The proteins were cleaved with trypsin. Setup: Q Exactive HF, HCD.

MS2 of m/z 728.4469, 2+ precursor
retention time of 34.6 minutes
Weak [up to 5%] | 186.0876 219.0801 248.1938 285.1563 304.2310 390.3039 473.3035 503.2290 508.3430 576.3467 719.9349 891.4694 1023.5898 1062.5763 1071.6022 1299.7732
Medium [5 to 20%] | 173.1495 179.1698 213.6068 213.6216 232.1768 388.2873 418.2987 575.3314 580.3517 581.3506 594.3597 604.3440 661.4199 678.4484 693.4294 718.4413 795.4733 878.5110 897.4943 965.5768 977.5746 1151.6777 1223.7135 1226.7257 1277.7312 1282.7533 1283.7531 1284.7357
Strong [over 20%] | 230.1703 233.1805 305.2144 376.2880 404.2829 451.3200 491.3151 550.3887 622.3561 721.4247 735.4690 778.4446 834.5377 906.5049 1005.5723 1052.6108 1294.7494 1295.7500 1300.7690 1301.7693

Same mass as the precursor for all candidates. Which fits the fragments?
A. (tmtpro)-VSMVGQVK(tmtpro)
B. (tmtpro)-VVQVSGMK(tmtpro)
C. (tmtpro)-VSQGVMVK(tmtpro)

A, (tmtpro)-VSMVGQVK(tmtpro).

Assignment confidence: confident, 99%
Peak labels: 404.28 is b1 | 451.32 is y1 | 735.47 is y4 | 622.36 is b3 | 721.42 is b4 | 906.50 is b6 | 491.32 is b2 | 376.29 is a1 | 305.21 is intact tag | 1052.61 is y7 | 550.39 is y2 | 1005.57 is b7 | 834.54 is y5 | 778.44 is b5 | 604.34 is b3-H2O | 678.45 is y3 | 693.43 is a4 | 878.51 is a6 | 594.36 is a3 | 965.58 is y6 | 661.42 is y3-NH3 | 977.57 is a7 | 718.44 is y4-NH3 | 473.30 is b2-H2O | 719.93 is precursor-NH3++ | 285.16 is int. VGQ | 219.08 is int. SM | 186.09 is int. GQ